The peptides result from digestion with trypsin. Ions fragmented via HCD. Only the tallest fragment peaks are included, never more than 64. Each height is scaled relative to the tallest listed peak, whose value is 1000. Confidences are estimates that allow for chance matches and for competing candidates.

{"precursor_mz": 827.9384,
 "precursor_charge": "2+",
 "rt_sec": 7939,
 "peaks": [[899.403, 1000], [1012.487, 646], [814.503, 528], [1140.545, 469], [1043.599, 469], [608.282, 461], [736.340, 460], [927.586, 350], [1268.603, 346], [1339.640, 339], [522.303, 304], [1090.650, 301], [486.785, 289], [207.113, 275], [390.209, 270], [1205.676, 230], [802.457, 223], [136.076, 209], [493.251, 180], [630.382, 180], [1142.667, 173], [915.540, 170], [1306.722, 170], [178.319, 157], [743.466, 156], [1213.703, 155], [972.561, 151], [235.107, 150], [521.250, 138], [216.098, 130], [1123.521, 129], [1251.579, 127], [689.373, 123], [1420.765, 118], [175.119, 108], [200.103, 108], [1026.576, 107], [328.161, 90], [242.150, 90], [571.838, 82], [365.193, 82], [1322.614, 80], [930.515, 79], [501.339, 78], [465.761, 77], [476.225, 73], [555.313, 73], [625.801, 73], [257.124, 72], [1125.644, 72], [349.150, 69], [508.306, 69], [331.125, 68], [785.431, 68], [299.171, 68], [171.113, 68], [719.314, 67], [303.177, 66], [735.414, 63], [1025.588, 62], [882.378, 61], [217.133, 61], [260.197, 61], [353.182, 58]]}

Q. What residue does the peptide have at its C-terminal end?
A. Lysine, symbol K.

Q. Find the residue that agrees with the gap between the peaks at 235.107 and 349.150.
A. Peak-to-peak difference 114.043; matches asparagine (N), residue mass 114.043.

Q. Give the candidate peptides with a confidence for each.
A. AYNTDYIAIEQLLK
Confidence: 99%

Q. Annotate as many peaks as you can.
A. 260.197 is y2; 501.339 is y4; 630.382 is y5; 743.466 is y6; 814.503 is y7; 927.586 is y8; 1090.650 is y9; 1205.676 is y10; 1306.722 is y11; 1420.765 is y12; 235.107 is b2; 349.150 is b3; 207.113 is a2; 331.125 is int NTD; 136.076 is immonium Y
Apparently also in the isolation window: QVHQPVILGAVAQQLYQAM[Oxidation]SQR (3+, m/z 827.77): 175.119 is y1; 303.177 is y2; 365.193 is b3; 390.209 is y3; 493.251 is b4; 608.282 is y5; 689.373 is b6; 736.340 is y6; 802.457 is b7; 899.403 is y7; 915.540 is b8; 972.561 is b9; 1012.487 is y8; 1043.599 is b10; 1140.545 is y9; 1142.667 is b11; 1213.703 is b12; 1268.603 is y10; 1339.640 is y11